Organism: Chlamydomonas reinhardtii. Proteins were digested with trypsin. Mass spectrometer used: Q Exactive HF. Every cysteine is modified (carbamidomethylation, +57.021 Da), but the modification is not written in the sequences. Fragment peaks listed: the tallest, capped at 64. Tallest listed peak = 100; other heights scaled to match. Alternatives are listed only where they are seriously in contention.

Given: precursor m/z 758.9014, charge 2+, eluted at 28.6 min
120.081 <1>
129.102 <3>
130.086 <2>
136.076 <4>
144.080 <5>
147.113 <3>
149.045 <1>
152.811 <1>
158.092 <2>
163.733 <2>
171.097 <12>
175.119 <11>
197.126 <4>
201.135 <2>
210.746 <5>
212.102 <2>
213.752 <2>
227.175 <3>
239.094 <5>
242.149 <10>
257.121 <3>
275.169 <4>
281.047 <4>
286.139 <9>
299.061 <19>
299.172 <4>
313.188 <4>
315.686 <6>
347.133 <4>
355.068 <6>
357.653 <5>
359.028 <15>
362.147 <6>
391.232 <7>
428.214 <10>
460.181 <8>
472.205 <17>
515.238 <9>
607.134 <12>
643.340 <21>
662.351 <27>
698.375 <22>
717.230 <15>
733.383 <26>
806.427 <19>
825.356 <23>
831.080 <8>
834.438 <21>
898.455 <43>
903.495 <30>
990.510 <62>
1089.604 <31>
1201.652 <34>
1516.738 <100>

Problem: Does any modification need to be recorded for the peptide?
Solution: Negative.

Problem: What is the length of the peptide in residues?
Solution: Length: 18 residues.

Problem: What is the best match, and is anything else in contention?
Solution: {"AAVADVSGLASSAAAGAK": "99%"}

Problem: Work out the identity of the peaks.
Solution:
129.102 → y1-H2O
130.086 → y1-NH3
147.113 → y1
242.149 → b3
275.169 → y3
286.139 → int. VAD
313.188 → b4
428.214 → b5
662.351 → y8
733.383 → y9
903.495 → y11
990.510 → y12
1089.604 → y13

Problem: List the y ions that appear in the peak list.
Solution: y1, y3, y8, y9, y11, y12 and y13.

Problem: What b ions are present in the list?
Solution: b3, b4 and b5.